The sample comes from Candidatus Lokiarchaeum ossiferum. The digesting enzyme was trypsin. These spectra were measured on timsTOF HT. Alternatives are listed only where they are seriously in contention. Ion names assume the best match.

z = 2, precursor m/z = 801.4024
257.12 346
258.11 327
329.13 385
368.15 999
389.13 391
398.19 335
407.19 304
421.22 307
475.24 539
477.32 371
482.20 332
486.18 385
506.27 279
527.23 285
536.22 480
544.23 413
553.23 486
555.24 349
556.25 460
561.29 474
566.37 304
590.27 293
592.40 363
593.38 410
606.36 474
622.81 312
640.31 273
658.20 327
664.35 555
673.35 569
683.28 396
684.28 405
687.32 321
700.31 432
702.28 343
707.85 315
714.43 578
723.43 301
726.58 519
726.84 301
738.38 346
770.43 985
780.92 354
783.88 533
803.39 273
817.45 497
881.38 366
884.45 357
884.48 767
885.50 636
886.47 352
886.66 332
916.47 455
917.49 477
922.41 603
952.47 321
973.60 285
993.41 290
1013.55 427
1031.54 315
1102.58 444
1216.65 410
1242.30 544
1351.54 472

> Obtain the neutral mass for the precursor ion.
1600.790 Da, from (m/z − 1.00728) × 2.

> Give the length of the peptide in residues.
13 residues long.

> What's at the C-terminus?
P, that is, proline.

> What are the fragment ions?
b2 258.11
b3-H2O 368.15
b4-H2O 482.20
b5-H2O 553.23
y11-NH3²⁺ 664.35
b11²⁺ 687.32
b6-H2O 700.31
b7 881.38
y7 884.48
b8-NH3 993.41
y8-H2O 1013.55
y8 1031.54
y9 1102.58
y10 1216.65

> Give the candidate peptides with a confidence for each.
EQQNAFYEILHLP, very high

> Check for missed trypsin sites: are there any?
Missed cleavages: none.

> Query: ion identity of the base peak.
Peak at m/z 368.15, assigned b3-H2O: the first 3 residues (EQQ), charge 1+ after loss of water.

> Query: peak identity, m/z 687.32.
That's b11²⁺ at m/z 687.32, in other words the first 11 residues (EQQNAFYEILH), charge 2+.

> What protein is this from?
Immunoglobulin G-binding protein A (spa, P38507, Staphylococcus aureus), residues 219 to 231.